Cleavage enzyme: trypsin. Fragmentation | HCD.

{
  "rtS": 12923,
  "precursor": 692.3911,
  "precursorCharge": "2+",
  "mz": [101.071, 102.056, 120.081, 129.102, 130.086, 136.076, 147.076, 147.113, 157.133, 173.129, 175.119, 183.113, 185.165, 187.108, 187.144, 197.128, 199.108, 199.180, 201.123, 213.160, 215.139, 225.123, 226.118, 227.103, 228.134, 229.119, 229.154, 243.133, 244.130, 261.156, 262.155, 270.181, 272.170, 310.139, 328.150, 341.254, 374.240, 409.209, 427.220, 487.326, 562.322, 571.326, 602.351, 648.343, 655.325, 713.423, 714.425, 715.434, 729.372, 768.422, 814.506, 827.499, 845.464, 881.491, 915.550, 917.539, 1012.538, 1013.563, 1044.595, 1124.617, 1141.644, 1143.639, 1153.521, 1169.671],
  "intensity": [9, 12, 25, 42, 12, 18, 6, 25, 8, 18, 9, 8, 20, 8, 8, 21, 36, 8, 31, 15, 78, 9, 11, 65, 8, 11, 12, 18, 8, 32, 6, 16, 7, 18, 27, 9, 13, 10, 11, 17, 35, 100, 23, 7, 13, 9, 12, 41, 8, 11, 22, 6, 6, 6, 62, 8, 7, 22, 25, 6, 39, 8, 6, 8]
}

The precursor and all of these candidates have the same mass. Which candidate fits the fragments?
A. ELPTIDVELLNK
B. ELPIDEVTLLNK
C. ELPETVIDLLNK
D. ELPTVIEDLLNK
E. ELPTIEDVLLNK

Candidate C, ELPETVIDLLNK. Ion types: b and y; matched: 10 for A, 8 for B, 12 for C, 9 for D and 8 for E.

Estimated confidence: secure
Identified fragments:
102.056 → a1
129.102 → y1-H2O
130.086 → y1-NH3
147.113 → y1
173.129 → internal TV-CO
183.113 → internal TV-H2O
185.165 → internal VI-CO
199.108 → internal PE-CO
201.123 → internal TV
213.160 → internal VI
215.139 → a2
225.123 → b2-H2O
227.103 → internal PE
228.134 → internal LN
229.119 → internal ID
243.133 → b2
244.130 → y2-NH3
261.156 → y2
310.139 → internal PET-H2O
328.150 → internal PET
374.240 → y3
427.220 → internal PETV
487.326 → y4
562.322 → y10-H2O²⁺
571.326 → y10²⁺
602.351 → y5
655.325 → internal PETVID
715.434 → y6
814.506 → y7
915.550 → y8
1044.595 → y9
1124.617 → y10-NH3
1141.644 → y10